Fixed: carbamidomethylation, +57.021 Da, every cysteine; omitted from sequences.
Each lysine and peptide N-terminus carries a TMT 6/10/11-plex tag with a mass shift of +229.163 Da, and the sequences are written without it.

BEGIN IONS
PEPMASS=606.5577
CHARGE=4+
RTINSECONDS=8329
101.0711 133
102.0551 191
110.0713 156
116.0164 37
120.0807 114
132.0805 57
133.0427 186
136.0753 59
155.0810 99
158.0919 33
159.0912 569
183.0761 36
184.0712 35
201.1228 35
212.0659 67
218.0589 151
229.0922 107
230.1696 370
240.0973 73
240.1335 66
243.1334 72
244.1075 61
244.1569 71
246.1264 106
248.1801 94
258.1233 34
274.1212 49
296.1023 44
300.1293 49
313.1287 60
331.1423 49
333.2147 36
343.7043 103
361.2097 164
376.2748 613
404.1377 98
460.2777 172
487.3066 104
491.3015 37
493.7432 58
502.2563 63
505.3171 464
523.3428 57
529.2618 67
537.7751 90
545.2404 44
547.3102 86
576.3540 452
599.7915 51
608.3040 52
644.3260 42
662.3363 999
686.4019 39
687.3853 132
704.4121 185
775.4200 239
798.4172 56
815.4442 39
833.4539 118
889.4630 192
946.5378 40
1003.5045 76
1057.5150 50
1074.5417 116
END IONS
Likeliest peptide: MVSDINNAWGCLEQAEK (0.99)
Elemental formula: C98[13C]8H169N25[15N]2O33S2
Error: -0.4 ppm
Intensity explained: 80%
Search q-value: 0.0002
Species: Mus musculus
Precursor neutral mass: 2422.202 Da
Stretches of unproven order: W9-C11
Peak assignments: 101.0711 [imm(Q)], 102.0551 [imm(E)], 133.0427 [imm(C(cam))], 159.0912 [imm(W)], 218.0589 [internal GC], 229.0922 [internal NN], 230.1696 [intact tag], 243.1334 [internal LE], 244.1075 [internal WG], 244.1569 [y2-H2O^2], 246.1264 [internal CL-CO], 258.1233 [internal AW], 274.1212 [internal CL], 300.1293 [internal NNA], 331.1423 [internal GCL], 333.2147 [a1], 343.7043 [y4-H2O^2], 361.2097 [b1], 376.2748 [y1], 404.1377 [internal WGC], 460.2777 [b2], 487.3066 [y2-H2O], 505.3171 [y2], 547.3102 [b3], 576.3540 [y3], 644.3260 [b4-H2O], 662.3363 [b4], 686.4019 [y4-H2O], 687.3853 [y4-NH3], 704.4121 [y4], 775.4200 [b5], 815.4442 [y5-H2O], 833.4539 [y5], 889.4630 [b6], 946.5378 [y6], 1003.5045 [b7], 1057.5150 [b8-NH3], 1074.5417 [b8]

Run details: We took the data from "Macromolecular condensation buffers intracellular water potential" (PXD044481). The sample was prepared from Mus musculus. Sample conditions: material: primary lung fibroblasts; tmt channels: control, hypoosmotic, hyperosmotic, low temperature, high temperature (duplicates) mixed in one run. The protease used was trypsin. Fragmentation by HCD; spectra measured on Q Exactive.